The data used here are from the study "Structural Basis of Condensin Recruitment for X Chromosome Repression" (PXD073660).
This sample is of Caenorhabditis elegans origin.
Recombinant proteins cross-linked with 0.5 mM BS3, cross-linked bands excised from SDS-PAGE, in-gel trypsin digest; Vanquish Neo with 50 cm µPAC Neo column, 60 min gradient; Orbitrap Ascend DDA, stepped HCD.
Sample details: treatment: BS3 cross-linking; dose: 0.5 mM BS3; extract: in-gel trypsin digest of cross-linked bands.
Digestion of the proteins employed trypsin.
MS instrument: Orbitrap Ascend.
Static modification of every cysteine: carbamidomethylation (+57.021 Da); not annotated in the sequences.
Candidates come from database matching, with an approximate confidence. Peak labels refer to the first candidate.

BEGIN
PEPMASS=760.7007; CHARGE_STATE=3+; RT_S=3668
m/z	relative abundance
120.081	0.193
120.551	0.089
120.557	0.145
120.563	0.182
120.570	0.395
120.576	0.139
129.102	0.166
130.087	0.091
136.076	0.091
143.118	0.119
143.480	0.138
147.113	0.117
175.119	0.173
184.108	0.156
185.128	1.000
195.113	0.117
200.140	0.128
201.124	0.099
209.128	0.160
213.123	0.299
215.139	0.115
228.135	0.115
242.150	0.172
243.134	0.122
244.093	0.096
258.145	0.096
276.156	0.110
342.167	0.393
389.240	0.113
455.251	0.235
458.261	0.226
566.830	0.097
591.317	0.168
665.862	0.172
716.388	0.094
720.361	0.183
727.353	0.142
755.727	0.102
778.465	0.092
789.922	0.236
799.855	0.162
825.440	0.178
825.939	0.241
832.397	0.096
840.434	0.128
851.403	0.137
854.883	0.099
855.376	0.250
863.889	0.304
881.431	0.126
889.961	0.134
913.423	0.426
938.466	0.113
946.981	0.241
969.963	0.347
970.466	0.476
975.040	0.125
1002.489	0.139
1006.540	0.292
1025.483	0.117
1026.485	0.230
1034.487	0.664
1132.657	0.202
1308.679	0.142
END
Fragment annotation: y1 +K 147.113, y2 +E 276.156, y3 +I 389.240, y5 +AM 591.317, y6 +E 720.361, y7 +M 851.403, y13++ 799.855, y14++ +Q 863.889, y15++ +V 913.423, y16++ +L 969.963, y17++ +E 1034.487, b2 +[Acetyl]-AV 213.123, b3 +E 342.167, b4 +L 455.251, y1-H2O 129.102, y1-NH3 130.087, y2-H2O 258.145, y14-H2O++ 854.883, y14-NH3++ 855.376, y17-CH4SO++ 1002.489, y17-H2O++ 1025.483, b2-H2O 195.113, a2 185.128, VQ-CO internal 200.140, EL-CO internal 215.139, VQ internal 228.135, EL internal 243.134, y16++ isotope 970.466
Rank 1: [Acetyl]-AVELVQM[Oxidation]DEDKLMEAMIEK
Confidence in the match: moderate, 70%
Close rivals: anything else (very weak, 30%)
Measured neutral mass: 2279.080 Da